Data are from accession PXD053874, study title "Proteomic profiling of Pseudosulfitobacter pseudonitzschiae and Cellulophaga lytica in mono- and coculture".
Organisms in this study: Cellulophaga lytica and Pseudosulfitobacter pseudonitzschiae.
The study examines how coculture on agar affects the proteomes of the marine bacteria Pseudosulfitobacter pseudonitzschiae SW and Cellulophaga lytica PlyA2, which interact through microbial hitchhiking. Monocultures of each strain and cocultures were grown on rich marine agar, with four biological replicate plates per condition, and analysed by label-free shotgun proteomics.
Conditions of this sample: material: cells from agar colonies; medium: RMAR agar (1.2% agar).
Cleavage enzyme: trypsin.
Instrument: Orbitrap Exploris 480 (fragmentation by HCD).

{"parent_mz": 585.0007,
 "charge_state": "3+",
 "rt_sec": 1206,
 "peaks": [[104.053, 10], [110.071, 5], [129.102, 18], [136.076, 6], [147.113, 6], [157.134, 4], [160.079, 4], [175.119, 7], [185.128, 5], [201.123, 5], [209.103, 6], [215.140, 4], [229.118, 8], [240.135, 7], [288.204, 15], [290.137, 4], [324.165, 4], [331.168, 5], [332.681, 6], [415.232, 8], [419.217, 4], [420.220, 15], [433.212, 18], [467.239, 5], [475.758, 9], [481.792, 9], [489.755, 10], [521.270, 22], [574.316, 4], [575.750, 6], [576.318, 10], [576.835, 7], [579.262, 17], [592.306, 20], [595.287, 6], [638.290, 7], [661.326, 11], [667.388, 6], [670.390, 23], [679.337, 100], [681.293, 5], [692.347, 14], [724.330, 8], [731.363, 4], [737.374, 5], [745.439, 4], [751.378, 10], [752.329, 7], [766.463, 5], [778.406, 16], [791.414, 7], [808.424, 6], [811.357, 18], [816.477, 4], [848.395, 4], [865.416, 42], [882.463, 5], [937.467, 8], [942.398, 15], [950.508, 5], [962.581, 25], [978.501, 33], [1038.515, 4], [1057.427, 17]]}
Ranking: {"AHQQNIVPVVHQALAK": 0.90}
Chemical formula: C78H129N25O21
Precursor mass error: +0.4 ppm
Bonds covered: 7 of 15
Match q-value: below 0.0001
Source protein: tRNA N6-adenosine threonylcarbamoyltransferase (tsaD, F0RIR8)
Position in protein: 71-86
Organism: Cellulophaga lytica
Neutral mass: 1751.980 Da
Peak labels:
110.07 → Imm-H
129.10 → y1-H2O
147.11 → y1
160.08 → b3-H2O++
201.12 → y2-NH3
209.10 → b2
290.14 → b5++
481.79 → y9++
579.26 → b5
667.39 → y6
692.35 → b6
766.46 → y7
791.41 → b7
962.58 → y9
Probable co-eluting peptide: IDMSEYQER, 2+, precursor 585.76. Ions: y1 175.12, b2 229.12, y4 595.29, y5 724.33, y6 811.36, y7 942.40, y8 1057.43